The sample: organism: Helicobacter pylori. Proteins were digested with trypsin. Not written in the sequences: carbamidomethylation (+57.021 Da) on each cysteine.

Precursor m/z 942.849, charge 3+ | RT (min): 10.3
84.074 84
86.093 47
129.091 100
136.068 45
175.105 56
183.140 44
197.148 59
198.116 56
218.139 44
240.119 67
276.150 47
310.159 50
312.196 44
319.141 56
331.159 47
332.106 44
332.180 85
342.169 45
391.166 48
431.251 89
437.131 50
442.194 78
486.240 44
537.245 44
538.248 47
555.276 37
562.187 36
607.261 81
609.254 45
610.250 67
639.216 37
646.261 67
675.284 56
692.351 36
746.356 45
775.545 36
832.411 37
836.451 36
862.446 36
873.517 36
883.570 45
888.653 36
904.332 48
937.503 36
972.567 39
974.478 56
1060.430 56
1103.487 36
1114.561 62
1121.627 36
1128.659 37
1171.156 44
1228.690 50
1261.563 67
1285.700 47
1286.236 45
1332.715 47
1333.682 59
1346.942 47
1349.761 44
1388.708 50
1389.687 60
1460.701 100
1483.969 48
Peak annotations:
86.093: imm(L/I)
332.180: y4
431.251: y5
442.194: b7²⁺
486.240: b4
555.276: b5-H2O
883.570: y9
972.567: y18²⁺
1171.156: y21²⁺
1228.690: y22²⁺
1346.942: y13
1349.761: y24²⁺
1483.969: y14
Assignment: KEIDSFYQAFNHPLRPLLLIVGGAK
Assignment confidence: high, 90%
Modified residues: none
Formula: C133H208N34O34
Monoisotopic mass: 2825.5592 Da
Explained intensity: 21%
Bond coverage: 9 of 24
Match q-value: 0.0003
Protein: Phosphoglycerate kinase (pgk, P56154)
Position in protein: 181-205
Protein's organism: Helicobacter pylori
Stretches of unproven order: E2-I3, S5-Y7, Q8-N11, P13-P16, G22-K25